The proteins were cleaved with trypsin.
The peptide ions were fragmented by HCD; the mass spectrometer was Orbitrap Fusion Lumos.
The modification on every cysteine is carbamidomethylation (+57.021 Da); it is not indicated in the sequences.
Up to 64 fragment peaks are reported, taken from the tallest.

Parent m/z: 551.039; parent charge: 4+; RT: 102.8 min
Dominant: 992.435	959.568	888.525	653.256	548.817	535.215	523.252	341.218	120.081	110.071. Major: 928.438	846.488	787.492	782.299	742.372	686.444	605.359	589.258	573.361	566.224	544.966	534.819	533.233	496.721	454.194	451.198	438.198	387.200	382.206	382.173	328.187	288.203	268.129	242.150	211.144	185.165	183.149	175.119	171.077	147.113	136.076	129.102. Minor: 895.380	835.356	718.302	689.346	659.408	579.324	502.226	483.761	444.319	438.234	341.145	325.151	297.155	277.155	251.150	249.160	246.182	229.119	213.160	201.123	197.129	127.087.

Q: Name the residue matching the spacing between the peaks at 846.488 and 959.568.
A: The spacing of 113.080 matches leucine or isoleucine (L/I), whose residue mass is 113.084.

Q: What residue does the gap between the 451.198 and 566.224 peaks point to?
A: A difference of 115.026 is observed; it matches aspartate (D), residue mass 115.027.

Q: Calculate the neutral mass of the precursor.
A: A neutral mass of 2200.127 Da follows from (m/z − 1.00728) × 4.

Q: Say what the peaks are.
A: H immonium = 110.071, y1 = 175.119, b2 = 242.150, y3-CH4SO = 387.200, y3 = 451.198, y8^2+ = 496.721, y4-CH4SO = 502.226, b10^2+ = 548.817, y4 = 566.224, b5 = 579.324, y5-CH4SO = 589.258, b11^2+ = 605.359, y5 = 653.256, y6-CH4SO = 718.302, y6 = 782.299, b8 = 846.488, y7 = 895.380, y8-CH4SO = 928.438, b9 = 959.568, y8 = 992.435

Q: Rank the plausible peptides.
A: IQIHSPLGIHIPLESDM(ox)ER - 99%

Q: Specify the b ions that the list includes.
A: b2, b5, b8, b9, b10 and b11.

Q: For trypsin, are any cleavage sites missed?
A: Zero missed sites.